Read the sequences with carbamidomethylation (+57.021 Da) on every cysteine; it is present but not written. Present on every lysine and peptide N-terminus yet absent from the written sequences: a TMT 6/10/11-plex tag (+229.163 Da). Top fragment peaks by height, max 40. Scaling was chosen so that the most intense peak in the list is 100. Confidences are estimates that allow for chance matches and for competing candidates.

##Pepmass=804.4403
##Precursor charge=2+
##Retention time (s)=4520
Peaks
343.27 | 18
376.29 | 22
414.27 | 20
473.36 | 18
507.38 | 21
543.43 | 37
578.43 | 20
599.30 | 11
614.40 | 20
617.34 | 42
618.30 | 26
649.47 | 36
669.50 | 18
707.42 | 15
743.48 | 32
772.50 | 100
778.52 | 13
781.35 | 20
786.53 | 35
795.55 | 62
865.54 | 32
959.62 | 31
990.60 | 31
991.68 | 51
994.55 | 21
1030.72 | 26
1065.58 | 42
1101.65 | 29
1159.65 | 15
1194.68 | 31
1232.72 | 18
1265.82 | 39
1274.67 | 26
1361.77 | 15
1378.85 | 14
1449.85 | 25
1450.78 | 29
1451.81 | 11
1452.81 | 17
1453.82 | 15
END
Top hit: LAEAESEAAMK
Certainty: 0.99
Could also be: none
Chemical formula: C63[13C]8H120N14[15N]2O23S
Share of listed intensity explained: 52%
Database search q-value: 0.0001
From protein: Iron-sulfur cluster co-chaperone protein HscB (HSCB, Q8IWL3)
Position in protein: 172-182
Organism: Homo sapiens
Observed mass: 1606.866 Da
Peak labels:
* 343.27 = b1+
* 376.29 = y1+
* 414.27 = b2+
* 507.38 = y2+
* 543.43 = b3+
* 578.43 = y3+
* 614.40 = b4+
* 649.47 = y4+
* 743.48 = b5+
* 778.52 = y5+
* 795.55 = precursor-H2O++
* 865.54 = y6+
* 959.62 = b7+
* 994.55 = y7+
* 1030.72 = b8+
* 1065.58 = y8+
* 1101.65 = b9+
* 1194.68 = y9+
* 1232.72 = b10+
* 1265.82 = y10+

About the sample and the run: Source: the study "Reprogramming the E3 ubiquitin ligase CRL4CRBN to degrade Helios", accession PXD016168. The sample was sourced from Homo sapiens. Experimental condition: run type: fraction series; strain: Jurkat; material: cells; health: T-cell acute lymphoblastic leukemia cell line; time: 4 hours; tmt channels: vehicle (DMSO) x3, ALV1 1 µM, ALV2 1 µM; fraction: 12. Proteolytic enzyme: trypsin. Recorded with CID fragmentation (instrument: Orbitrap Fusion Lumos). Fragment masses are of low resolution, good to about 0.5 m/z.